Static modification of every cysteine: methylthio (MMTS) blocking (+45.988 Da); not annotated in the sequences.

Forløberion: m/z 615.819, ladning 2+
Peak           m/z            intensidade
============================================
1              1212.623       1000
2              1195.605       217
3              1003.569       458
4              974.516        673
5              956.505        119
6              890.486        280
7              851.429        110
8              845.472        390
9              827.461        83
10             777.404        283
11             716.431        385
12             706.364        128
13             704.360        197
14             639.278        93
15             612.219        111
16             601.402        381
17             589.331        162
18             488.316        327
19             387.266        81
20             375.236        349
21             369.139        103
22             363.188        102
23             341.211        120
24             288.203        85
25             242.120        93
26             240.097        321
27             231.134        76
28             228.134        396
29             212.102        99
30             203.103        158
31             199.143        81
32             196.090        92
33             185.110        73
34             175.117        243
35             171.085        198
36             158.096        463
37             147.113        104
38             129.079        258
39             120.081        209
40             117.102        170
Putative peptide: QQEEDLLSLR (99%)
Molecular formula: C51H87N15O20; Theoretical neutral mass: 1229.6252 Da; Intensity explained: 37%; Cleavages seen: 8 of 9; Stretches of unproven order: none
Interpreted peaks:
175.117 y1
240.097 b2-NH3
288.203 y2
369.139 b3-NH3
375.236 y3
488.316 y4
601.402 y5
716.431 y6
827.461 y7-H2O
845.472 y7
956.505 y8-H2O
974.516 y8

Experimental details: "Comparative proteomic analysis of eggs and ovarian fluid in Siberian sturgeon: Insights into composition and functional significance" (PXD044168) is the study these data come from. The sample material stems from Acipenser baerii. Digestion: trypsin. What were the spectra measured on? Orbitrap Exploris 480.